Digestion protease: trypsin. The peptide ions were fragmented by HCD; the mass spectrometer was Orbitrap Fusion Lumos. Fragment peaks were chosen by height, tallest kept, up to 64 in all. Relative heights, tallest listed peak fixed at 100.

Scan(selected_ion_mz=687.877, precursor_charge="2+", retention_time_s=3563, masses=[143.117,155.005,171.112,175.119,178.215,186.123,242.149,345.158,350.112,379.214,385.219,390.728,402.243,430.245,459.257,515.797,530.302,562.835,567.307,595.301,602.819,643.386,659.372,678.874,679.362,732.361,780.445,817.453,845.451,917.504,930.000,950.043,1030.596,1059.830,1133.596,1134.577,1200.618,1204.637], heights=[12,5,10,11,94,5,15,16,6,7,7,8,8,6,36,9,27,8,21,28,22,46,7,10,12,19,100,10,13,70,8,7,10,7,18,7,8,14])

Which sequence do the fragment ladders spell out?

The precursor sits at m/z 687.877 with charge 2+, so the neutral mass is 1373.739 Da.

y ladder, read from the C-terminal end, beginning with water plus a proton (19.018):
y1 175.119: +156.101 = R
y3 402.243: +227.124 = a gap (could be A + R, or L/I + N, or Q + V, in either order)
y4 530.302: +128.059 = Q
y5 643.386: +113.084 = L/I
y6 780.445: +137.059 = H
y7 917.504: +137.059 = H
y8 1030.596: +113.092 = L/I
y9 1133.596: +103.000 = C
y10 1204.637: +71.041 = A
Mass difference, last y ion to MH+: 170.11 = a gap (could be A + V, or G + L/I, in either order)

Beginning at a proton (1.007), read the b ions from the N-terminus:
b2 171.112: +170.105 = a gap (could be A + V, or G + L/I, in either order)
b3 242.149: +71.037 = A
b4 345.158: +103.009 = C
b6 595.301: +250.143 = a gap (could be H + L/I, in either order)
b7 732.361: +137.060 = H
b8 845.451: +113.090 = L/I
b? 1200.618: +355.167 = unidentified residues
From the last b ion to the whole peptide (MH+, less water): 156.12 = R

Putting the steps together: [gap 170.105]ACLHHLQ[gap 227.124]R. This is not a full sequence. L stands for leucine or isoleucine, which have the same mass.

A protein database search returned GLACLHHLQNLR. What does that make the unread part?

The gap of 170.105 is GL, calculated 170.106.
The gap of 227.124 is NL, calculated 227.127.
Whole peptide: calculated 1373.735 Da, measured 1373.739.

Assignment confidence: 0.99
Annotation:
143.117 a2
171.112 b2
175.119 y1
242.149 b3
345.158 b4
385.219 y3-NH3
390.728 y6++
402.243 y3
459.257 y7++
515.797 y8++
530.302 y4
567.307 y9++
595.301 b6
602.819 y10++
643.386 y5
659.372 y11++
678.874 p-H2O++
679.362 p-NH3++
732.361 b7
780.445 y6
817.453 a8
845.451 b8
917.504 y7
1030.596 y8
1133.596 y9
1200.618 b11
1204.637 y10